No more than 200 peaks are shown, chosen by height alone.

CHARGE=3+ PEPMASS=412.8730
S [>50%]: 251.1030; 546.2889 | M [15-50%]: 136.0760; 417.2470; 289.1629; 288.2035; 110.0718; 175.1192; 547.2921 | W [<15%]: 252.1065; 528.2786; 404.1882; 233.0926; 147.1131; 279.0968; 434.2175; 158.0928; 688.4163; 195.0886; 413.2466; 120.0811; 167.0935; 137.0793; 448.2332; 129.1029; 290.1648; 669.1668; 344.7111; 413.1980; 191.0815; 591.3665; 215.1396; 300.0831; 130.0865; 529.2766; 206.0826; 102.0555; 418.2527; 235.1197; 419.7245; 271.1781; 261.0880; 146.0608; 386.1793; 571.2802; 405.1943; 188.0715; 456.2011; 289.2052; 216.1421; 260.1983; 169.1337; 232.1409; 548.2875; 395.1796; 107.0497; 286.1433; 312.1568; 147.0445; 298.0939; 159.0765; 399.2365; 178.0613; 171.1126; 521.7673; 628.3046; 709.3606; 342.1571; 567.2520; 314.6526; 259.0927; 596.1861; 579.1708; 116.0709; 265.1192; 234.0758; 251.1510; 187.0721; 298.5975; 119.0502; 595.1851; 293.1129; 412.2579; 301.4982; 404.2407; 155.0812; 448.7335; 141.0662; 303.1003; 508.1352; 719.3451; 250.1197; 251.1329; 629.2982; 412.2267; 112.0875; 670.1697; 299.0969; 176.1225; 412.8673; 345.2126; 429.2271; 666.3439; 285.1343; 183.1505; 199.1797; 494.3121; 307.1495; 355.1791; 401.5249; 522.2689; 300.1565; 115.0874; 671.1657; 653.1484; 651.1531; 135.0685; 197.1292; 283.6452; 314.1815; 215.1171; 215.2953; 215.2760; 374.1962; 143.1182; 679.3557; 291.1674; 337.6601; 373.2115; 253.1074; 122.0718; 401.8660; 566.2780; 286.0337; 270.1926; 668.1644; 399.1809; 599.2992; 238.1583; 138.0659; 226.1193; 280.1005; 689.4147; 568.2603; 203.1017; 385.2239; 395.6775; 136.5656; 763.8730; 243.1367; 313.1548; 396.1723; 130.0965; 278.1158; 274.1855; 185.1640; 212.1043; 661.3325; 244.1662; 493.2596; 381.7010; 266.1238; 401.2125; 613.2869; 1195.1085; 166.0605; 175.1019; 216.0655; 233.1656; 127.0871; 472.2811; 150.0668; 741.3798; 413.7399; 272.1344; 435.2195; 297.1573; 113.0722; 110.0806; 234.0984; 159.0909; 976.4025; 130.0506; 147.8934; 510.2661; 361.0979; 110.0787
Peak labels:
175.1192 → y1+
274.1855 → y2+
434.2175 → y3+
628.3046 → y4+
314.6526 → y4++
741.3798 → y5+
419.7245 → y6++
448.2332 → y7++
521.7673 → y8++
195.0886 → b2+
342.1571 → b3+
399.1809 → b4+
158.0928 → y1-NH3+
167.0935 → a2+
110.0718 → imm H
112.0875 → imm R-NH3
120.0811 → imm F
176.1225 → y1+ isotope
435.2195 → y3+ isotope
448.7335 → y7++ isotope
522.2689 → y8++ isotope
Assignment: GHFGPIH(cam)C(cam)VR
Match confidence: 55%
Also possible: something else (45%)

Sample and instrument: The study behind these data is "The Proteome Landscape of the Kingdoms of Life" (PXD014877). The proteins underwent trypsin digestion. Peptides were fragmented with HCD and the spectra were recorded on Q Exactive.